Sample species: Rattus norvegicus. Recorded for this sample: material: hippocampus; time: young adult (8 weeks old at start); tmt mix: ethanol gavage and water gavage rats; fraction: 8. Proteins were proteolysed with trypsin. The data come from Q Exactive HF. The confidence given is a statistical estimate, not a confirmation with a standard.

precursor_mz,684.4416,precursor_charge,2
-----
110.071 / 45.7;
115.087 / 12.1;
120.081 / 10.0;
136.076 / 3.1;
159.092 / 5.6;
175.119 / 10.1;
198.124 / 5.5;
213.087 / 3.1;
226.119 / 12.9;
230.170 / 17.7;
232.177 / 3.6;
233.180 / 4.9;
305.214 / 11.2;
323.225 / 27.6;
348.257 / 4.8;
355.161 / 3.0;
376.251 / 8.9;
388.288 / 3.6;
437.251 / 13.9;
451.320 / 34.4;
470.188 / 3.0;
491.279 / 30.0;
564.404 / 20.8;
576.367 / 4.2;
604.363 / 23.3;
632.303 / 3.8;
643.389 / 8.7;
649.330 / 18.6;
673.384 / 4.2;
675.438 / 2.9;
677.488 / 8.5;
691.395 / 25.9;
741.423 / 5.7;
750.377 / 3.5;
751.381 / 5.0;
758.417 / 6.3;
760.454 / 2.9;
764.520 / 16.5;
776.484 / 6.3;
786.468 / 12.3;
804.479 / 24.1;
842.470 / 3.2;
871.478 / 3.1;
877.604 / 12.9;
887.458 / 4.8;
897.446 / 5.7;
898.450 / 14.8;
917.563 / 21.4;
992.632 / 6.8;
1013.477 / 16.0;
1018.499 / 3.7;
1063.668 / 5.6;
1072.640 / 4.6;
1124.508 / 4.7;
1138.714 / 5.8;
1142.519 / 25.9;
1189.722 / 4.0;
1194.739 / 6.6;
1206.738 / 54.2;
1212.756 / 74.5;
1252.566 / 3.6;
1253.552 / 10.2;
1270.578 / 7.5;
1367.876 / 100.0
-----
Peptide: (+304.21)-ADISIIK(+304.21)
Estimated confidence: 70%
Could also be: (+304.21)-ADLSLLK(+304.21), 15%; (+304.21)-ADISLLK(+304.21), 15%
Measured neutral mass: 1366.869 Da
Matched peaks (top candidate):
precursor 1367.876
y1 451.320
b2 491.279
b4 691.395
b5 804.479
b3 604.363
b6 917.563
y2 564.404
y4 764.520
y5 877.604
b5-H2O 786.468
whole tag 305.214
b1 376.251
y3 677.488
y6 992.632
a5 776.484
a1 348.257
b4-H2O 673.384
a3 576.367
precursor-H2O(2+) 675.438